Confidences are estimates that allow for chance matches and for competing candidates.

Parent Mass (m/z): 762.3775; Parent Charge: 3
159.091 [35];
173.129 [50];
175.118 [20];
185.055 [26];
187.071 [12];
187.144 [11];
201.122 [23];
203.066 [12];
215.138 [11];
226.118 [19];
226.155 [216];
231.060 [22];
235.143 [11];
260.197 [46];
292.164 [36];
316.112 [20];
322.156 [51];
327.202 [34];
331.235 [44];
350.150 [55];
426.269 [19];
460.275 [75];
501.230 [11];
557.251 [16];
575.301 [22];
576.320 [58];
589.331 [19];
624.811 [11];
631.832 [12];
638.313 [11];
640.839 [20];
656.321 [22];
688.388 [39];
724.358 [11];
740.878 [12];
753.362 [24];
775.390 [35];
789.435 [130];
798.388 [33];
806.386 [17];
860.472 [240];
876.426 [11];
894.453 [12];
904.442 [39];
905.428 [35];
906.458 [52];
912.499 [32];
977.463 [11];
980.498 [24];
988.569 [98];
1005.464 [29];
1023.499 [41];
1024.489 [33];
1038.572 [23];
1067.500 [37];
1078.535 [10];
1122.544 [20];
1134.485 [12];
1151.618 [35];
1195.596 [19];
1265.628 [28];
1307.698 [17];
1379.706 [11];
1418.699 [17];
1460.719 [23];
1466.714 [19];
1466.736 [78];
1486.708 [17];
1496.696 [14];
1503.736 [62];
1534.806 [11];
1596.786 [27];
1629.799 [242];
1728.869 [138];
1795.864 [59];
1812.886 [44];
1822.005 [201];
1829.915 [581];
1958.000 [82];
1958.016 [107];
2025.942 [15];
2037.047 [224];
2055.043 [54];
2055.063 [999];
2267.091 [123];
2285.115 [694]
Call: DDPKTVYGEEYKATLDEALK [almost certain, 99%]
Modifications: none
Monoisotopic mass: 2284.1111 Da
Matched intensity: 76%
Bonds covered: 16 of 19
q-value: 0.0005
Order not shown by the fragments: G8-E9, L19-K20
Fragment annotation: [(173.129, "internal TV-CO"), (187.071, "internal GE"), (187.144, "internal TL-CO"), (201.122, "internal TV"), (203.066, "a2"), (215.138, "internal TL"), (226.155, "internal PK"), (231.060, "b2"), (260.197, "y2"), (292.164, "internal YK"), (316.112, "internal GEE"), (327.202, "internal PKT"), (331.235, "y3"), (426.269, "internal PKTV"), (460.275, "y4"), (557.251, "b5"), (575.301, "y5"), (576.320, "y10^2"), (589.331, "internal PKTVY"), (631.832, "y11-H2O^2"), (638.313, "b6-H2O"), (640.839, "y11^2"), (656.321, "b6"), (688.388, "y6"), (789.435, "y7"), (806.386, "y14-H2O^2"), (860.472, "y8"), (906.458, "y16-H2O^2"), (977.463, "a9"), (988.569, "y9"), (1005.464, "b9"), (1134.485, "b10"), (1151.618, "y10"), (1466.736, "y13"), (1496.696, "b13"), (1629.799, "y14"), (1728.869, "y15"), (1812.886, "y16-NH3"), (1829.915, "y16"), (1958.016, "y17"), (2025.942, "b18"), (2037.047, "y18-H2O"), (2055.063, "y18"), (2285.115, "parent")]

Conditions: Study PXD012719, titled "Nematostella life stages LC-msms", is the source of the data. Organism(s): Nematostella vectensis. Proteolysis was carried out with trypsin. The experiment used Q Exactive as its mass spectrometer. Multiply charged fragments may be listed at their singly charged m/z, since the data were charge-deconvoluted.